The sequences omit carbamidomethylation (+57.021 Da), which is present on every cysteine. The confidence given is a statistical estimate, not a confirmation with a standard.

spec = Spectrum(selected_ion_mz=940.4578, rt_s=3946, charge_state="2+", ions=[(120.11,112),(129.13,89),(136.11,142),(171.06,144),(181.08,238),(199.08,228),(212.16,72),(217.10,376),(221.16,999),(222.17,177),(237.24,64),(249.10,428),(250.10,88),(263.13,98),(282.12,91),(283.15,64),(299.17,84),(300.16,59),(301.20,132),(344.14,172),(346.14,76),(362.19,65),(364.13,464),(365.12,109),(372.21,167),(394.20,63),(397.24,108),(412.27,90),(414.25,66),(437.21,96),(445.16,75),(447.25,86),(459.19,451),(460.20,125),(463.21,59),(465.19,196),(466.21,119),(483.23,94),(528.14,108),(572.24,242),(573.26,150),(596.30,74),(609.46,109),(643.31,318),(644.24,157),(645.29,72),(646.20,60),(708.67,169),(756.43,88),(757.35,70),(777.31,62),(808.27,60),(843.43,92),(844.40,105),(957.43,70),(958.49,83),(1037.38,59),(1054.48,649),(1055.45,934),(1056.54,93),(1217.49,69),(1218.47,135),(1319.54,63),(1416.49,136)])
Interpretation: TFDTPTYPNSLALSAD(-h2o)GK
Reliability: 85%
Not ruled out: nothing close
PTMs: dehydration on D16; Chemical formula: C84H126N20O29; Mass error: +0.6 ppm; Explained intensity: 54%; Bond coverage: 13 of 17; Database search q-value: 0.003; Residues the ladder does not order: T1-F2, P5-T6, D16-K18
Peak identities:
m/z 301.20: y3
m/z 372.21: y4
m/z 459.19: y5
m/z 572.24: y6
m/z 643.31: y7
m/z 756.43: y8
m/z 843.43: y9
m/z 957.43: y10
m/z 1054.48: y11
m/z 1217.49: y12
m/z 609.46: y12++
m/z 708.67: y14++
m/z 249.10: b2
m/z 364.13: b3
m/z 465.19: b4
m/z 1037.38: b9
m/z 129.13: y1-H2O
m/z 346.14: b3-H2O
m/z 447.25: b4-H2O
m/z 808.27: b7-H2O
m/z 221.16: a2
m/z 437.21: a4
m/z 120.11: F immonium
m/z 136.11: Y immonium
m/z 365.12: b3 M+1
m/z 460.20: y5 M+1
m/z 644.24: y7 M+1

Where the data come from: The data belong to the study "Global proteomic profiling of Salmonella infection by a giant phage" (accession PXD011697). Sample source (organism): Salmonella phage SPN3US. Protease for the digest: trypsin. Mass spectrometer: Orbitrap Fusion Lumos. MS2 resolution: low (0.5 m/z tolerance).